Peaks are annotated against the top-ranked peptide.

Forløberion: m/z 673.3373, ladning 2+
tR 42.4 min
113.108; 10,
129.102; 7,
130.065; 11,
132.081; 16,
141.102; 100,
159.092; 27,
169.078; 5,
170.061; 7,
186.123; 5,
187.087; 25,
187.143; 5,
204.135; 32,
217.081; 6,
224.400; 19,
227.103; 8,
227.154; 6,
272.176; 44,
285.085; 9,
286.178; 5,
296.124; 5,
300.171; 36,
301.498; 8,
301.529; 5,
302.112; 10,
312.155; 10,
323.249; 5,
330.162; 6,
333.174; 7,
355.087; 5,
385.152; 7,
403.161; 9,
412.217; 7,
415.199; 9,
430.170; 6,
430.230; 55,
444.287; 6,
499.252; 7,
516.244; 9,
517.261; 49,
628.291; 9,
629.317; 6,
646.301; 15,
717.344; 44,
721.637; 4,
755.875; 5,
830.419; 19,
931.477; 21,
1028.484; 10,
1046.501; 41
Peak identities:
204.135 y2 +GK
333.174 y3 +E
430.230 y4 +P
517.261 y5 +S
646.301 y6 +E
717.344 y7 +A
830.419 y8 +L
931.477 y9 +T
1046.501 y10 +D
300.171 b2 +LW
415.199 b3 +D
516.244 b4 +T
129.102 y1-H2O
186.123 y2-H2O
412.217 y4-H2O
499.252 y5-H2O
628.291 y6-H2O
1028.484 y10-H2O
272.176 a2
217.081 int DT
227.103 int PE
286.178 int TLA
302.112 int WD
385.152 int WDT-H2O
403.161 int WDT
159.092 Imm-W
Ranking:
  LWDTLAESPEGK (99%)
Modified residues: none
Chemical formula: C60H92N14O21
Error: +2.9 ppm
Share of listed intensity explained: 64%
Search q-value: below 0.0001
Precursor neutral mass: 1344.660 Da
Residues the ladder does not order: L1-W2, G11-K12

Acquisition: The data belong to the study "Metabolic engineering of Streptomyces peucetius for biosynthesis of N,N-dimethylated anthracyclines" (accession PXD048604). Source species: Streptomyces peucetius subsp. caesius. Protein cleavage by trypsin. MS instrument: Q Exactive HF | fragmentation: HCD.